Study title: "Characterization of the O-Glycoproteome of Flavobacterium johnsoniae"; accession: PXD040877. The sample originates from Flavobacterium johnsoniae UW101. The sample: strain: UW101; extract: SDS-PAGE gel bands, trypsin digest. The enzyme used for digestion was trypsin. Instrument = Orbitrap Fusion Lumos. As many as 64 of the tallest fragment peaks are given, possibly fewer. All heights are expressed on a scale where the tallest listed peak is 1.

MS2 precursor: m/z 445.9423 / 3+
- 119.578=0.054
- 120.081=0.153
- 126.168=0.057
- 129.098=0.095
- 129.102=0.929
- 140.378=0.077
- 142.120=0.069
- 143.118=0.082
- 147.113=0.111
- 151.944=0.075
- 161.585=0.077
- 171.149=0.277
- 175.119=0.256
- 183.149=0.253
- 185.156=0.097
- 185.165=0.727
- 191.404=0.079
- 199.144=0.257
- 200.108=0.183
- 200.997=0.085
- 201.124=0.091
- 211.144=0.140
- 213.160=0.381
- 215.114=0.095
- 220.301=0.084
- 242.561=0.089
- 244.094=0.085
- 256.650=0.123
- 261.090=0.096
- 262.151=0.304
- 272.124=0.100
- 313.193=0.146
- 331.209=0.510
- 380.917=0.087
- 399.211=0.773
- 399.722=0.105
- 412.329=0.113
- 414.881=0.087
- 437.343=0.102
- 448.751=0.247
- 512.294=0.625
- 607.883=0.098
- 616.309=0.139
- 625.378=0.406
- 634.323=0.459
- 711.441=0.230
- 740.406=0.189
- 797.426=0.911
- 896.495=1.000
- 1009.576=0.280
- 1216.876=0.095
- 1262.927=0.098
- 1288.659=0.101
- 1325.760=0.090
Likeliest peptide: KVVIVGDILHSR (99%)
Molecular formula: C60H106N18O16 | Calculated monoisotopic mass: 1334.8034 Da | Share of listed intensity explained: 61% | Bonds covered: 9 of 11 | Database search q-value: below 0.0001 | Neutral mass: 1334.805 Da | Stretches of unproven order: K1-V3
Labelled peaks: VV-CO internal at 171.149, y1 at 175.119, VI-CO internal at 185.165, VV internal at 199.144, y3++ at 200.108, b2-NH3 at 211.144, VI internal at 213.160, y4++ at 256.650, y2 at 262.151, VGD internal at 272.124, y5++ at 313.193, y3 at 399.211, y8++ at 448.751, y4 at 512.294, y5 at 625.378, b7 at 711.441, y6 at 740.406, y7 at 797.426, y8 at 896.495, y9 at 1009.576